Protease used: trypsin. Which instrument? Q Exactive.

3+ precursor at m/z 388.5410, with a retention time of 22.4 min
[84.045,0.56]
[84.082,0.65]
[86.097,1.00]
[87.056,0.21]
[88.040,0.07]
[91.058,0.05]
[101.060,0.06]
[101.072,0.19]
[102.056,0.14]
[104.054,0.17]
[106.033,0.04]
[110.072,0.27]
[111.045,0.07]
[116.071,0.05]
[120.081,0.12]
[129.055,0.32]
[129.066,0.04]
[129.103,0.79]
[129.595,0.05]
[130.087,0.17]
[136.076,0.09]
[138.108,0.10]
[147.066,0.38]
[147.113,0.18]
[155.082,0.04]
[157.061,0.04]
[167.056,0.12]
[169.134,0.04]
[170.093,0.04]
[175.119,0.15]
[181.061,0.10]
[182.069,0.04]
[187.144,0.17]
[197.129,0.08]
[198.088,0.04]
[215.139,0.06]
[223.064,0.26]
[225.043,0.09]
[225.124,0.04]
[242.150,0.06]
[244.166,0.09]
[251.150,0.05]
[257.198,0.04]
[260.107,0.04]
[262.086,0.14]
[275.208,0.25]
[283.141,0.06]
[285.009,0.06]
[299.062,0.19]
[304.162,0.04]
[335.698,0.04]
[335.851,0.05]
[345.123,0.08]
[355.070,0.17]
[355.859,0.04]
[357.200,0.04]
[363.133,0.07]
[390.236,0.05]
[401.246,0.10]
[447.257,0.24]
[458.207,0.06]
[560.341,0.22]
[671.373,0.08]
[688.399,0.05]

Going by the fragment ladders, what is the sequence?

The precursor appears at m/z 388.5410 with charge 3+; its neutral mass is 1162.601 Da.

The y-ion series, read from the C-terminus, with a start of 19.018 (water plus a proton):
y1 147.113: +128.095 = K
y2 275.208: +128.095 = K
y3 390.236: +115.028 = D
y4 447.257: +57.021 = G
y5 560.341: +113.084 = L/I
y6 688.399: +128.058 = Q
Gap from the last y ion to MH+: 475.21 = residues not identified by this step

b series, read from the N-terminus, starting from a proton (1.007):
b2 262.086: +261.079 = a gap that fits C(+57.02) + T, or M(+15.99) + N (order open)
b3 363.133: +101.047 = T

From b 363.133, y 688.399 and the neutral mass: 113.08 = L/I

Reading, N- to C-terminus: [gap 261.079]TLQLGDKK (unresolved stretches are given as masses). L stands for leucine or isoleucine, which have the same mass.

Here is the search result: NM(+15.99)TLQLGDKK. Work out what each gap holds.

261.079 Da is NM(+15.99), whose residues add up to 261.078.
Its calculated mass is 1162.602 Da, and the precursor gives 1162.601.

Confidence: high
Matched peaks: Imm-Q-NH3 = 84.045, Imm-K-NH3 = 84.082, Imm-L/I = 86.097, a1 = 87.056, Imm-D = 88.040, Imm-Q = 101.072, Imm-M = 104.054, y1-H2O = 129.103, y2-NH3++ = 129.595, y1-NH3 = 130.087, y2++ = 138.108, y1 = 147.113, b2-CH4SO = 198.088, y2-H2O = 257.198, b2 = 262.086, y2 = 275.208, y6-H2O++ = 335.698, b3-H2O = 345.123, b3 = 363.133, y3 = 390.236, y7++ = 401.246, y4 = 447.257, b4-H2O = 458.207, y5 = 560.341, y6-NH3 = 671.373, y6 = 688.399